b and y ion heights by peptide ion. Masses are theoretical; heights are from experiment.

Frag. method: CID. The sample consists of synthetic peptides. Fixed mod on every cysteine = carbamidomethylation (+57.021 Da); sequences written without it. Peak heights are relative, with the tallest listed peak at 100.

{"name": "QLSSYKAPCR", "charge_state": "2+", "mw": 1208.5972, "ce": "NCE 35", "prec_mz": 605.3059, "peaks": [[175.119,5,"y1"],[242.150,8,"b2"],[316.171,3,"y5++"],[329.182,6,"b3"],[335.150,3,"y2"],[397.703,4,"y6++"],[416.214,1,"b4"],[432.202,78,"y3"],[441.219,9,"y7++"],[484.735,57,"y8++"],[503.239,100,"y4"],[518.250,3,"b9++"],[541.277,22,"y9++"],[579.277,32,"b5"],[631.334,36,"y5"],[707.372,8,"b6"],[778.409,18,"b7"],[794.398,20,"y6"],[875.462,1,"b8"],[881.430,29,"y7"],[968.462,56,"y8"],[1035.493,6,"b9"],[1081.546,1,"y9"]]}

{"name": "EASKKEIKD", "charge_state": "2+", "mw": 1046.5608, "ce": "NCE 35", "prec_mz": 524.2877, "peaks": [[262.140,8,"y2"],[316.684,2,"y5++"],[375.224,13,"y3"],[380.732,3,"y6++"],[393.721,12,"b7++"],[424.248,13,"y7++"],[457.769,100,"b8++"],[459.766,25,"y8++"],[504.266,15,"y4"],[632.361,10,"y5"],[673.352,12,"b6"],[786.436,7,"b7"],[847.488,3,"y7"]]}

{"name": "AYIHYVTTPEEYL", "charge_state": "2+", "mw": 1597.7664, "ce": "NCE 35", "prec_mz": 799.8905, "peaks": [[295.165,6,"y2"],[424.208,1,"y3"],[485.251,1,"b4"],[588.290,1,"b10++"],[648.314,3,"b5"],[650.303,100,"y5"],[652.812,12,"b11++"],[682.840,2,"y11++"],[734.343,25,"b12++"],[747.382,18,"b6"],[751.351,14,"y6"],[764.372,3,"y12++"],[848.430,14,"b7"],[852.399,10,"y7"],[949.478,73,"b8"],[951.467,3,"y8"],[1114.530,1,"y9"],[1175.573,5,"b10"],[1304.616,22,"b11"]]}

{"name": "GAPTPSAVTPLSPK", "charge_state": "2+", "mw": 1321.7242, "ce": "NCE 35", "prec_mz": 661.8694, "peaks": [[327.166,7,"b4"],[331.198,1,"y3"],[498.790,25,"y10++"],[541.334,5,"y5"],[582.288,3,"b7"],[597.840,100,"y12++"],[633.359,1,"y13++"],[642.382,5,"y6"],[681.357,3,"b8"],[741.451,5,"y7"],[782.404,3,"b9"],[812.488,2,"y8"],[899.520,2,"y9"],[992.541,1,"b11"],[996.572,35,"y10"],[1079.573,2,"b12"],[1097.620,2,"y11"]]}

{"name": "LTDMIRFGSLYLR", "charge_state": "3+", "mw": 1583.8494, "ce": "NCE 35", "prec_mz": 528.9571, "peaks": [[215.139,10,"b2"],[288.203,2,"y2"],[330.166,2,"b3"],[365.699,2,"b6++"],[439.234,1,"b7++"],[451.266,5,"y3"],[461.206,2,"b4"],[467.744,2,"b8++"],[506.290,7,"y8++"],[511.260,4,"b9++"],[562.832,11,"y9++"],[564.350,2,"y4"],[567.802,3,"b10++"],[574.291,1,"b5"],[628.353,16,"y10++"],[649.334,3,"b11++"],[651.382,2,"y5"],[685.866,100,"y11++"],[708.404,1,"y6"],[736.390,37,"y12++"],[855.472,1,"y7"]]}

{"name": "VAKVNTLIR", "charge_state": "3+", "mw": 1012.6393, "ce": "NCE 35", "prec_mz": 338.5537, "peaks": [[171.113,11,"b2"],[175.119,11,"y1"],[199.642,3,"b4++"],[201.147,3,"y3++"],[251.671,3,"y4++"],[288.203,28,"y2"],[299.208,1,"b3"],[307.187,4,"b6++"],[308.692,3,"y5++"],[358.227,3,"y6++"],[363.729,4,"b7++"],[398.276,3,"b4"],[401.287,12,"y3"],[420.271,3,"b8++"],[422.274,40,"y7++"],[457.793,100,"y8++"],[502.335,4,"y4"],[613.367,4,"b6"]]}

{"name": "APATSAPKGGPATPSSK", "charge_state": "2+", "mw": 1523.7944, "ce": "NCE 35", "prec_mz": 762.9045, "peaks": [[234.145,2,"y2"],[240.134,1,"b3"],[321.177,4,"y3"],[341.182,3,"b4"],[401.209,1,"y9++"],[418.230,49,"y4"],[428.214,5,"b5"],[499.251,12,"b6"],[513.783,5,"y11++"],[519.277,7,"y5"],[549.301,3,"y12++"],[592.817,5,"y13++"],[643.341,26,"y14++"],[678.859,14,"y15++"],[687.367,7,"y7"],[689.852,3,"b16++"],[724.399,4,"b8"],[727.386,22,"y16++"],[744.389,21,"y8"],[781.420,3,"b9"],[801.410,19,"y9"],[838.442,5,"b10"],[929.505,3,"y10"],[1006.532,9,"b12"],[1026.558,100,"y11"],[1097.595,18,"y12"],[1107.579,55,"b13"],[1184.627,13,"y13"],[1285.675,7,"y14"],[1291.664,3,"b15"],[1356.712,5,"y15"],[1378.696,2,"b16"]]}

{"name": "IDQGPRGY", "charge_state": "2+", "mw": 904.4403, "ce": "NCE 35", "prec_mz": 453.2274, "peaks": [[182.081,22,"y1"],[229.118,34,"b2"],[239.103,12,"y2"],[246.632,2,"y4++"],[339.172,74,"y6++"],[357.177,30,"b3"],[362.690,5,"b7++"],[395.204,4,"y3"],[396.685,15,"y7++"],[414.198,10,"b4"],[492.257,32,"y4"],[549.278,100,"y5"],[667.352,7,"b6"],[677.337,58,"y6"],[724.374,6,"b7"],[792.363,29,"y7"]]}

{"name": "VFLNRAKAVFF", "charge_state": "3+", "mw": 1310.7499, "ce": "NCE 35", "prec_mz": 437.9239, "peaks": [[166.086,6,"y1"],[247.144,10,"b2"],[313.155,2,"y2"],[450.774,3,"b8++"],[476.772,3,"y8++"],[500.309,4,"b9++"],[533.314,100,"y9++"],[573.843,27,"b10++"],[606.848,25,"y10++"],[701.409,1,"b6"],[900.541,3,"b8"]]}